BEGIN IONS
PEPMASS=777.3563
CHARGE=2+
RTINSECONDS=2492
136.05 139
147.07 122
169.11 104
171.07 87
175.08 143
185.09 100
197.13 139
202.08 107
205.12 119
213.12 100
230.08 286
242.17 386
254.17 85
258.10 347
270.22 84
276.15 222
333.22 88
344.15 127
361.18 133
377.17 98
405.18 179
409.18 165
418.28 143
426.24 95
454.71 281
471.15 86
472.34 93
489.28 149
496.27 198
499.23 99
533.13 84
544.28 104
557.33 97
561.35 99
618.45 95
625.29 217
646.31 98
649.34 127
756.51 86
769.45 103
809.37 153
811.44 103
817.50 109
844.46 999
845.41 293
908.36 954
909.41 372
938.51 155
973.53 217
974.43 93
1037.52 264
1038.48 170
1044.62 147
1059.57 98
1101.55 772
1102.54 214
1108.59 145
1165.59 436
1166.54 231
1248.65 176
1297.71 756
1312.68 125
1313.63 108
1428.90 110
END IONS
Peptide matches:
1. AGIFGAEPWSESM[Oxidation]R (prob. 99%)
Modified residues: oxidation on M13
Precursor error: +0.0 ppm
Protein match: Phenylacetate-coenzyme A ligase (Ccel_0669, B8I7C5)
Fragment assignments: 908.36 y7, 1165.59 y10, 242.17 b3, 909.41 y7 iso1, 454.71 y7²⁺, 1037.52 y8, 1166.54 y10 iso1, 625.29 y5, 1038.48 y8 iso1, 409.18 y3, 489.28 a6, 1108.59 y9, 418.28 a5, 175.08 y1, 361.18 a4, 1312.68 y11, 1313.63 y11 iso1, 811.44 y6, 499.23 b6-H2O, 646.31 b7

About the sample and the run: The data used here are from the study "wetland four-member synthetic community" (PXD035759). Sample details: organism: Ruminiclostridium cellulolyticum + Desulfovibrio vulgaris + Methanospirillum hungatei + Methanosaeta concilii; strain: H10 + Hildenborough + JF-1 + GP6; material: cells (quad-culture cell pellet); medium: modified VM medium with 10 g/L cellulose. Peptides were generated by digestion with trypsin. The spectra come from LTQ Orbitrap Elite, and fragmentation was by HCD. Fragment masses are of low resolution, good to about 0.5 m/z.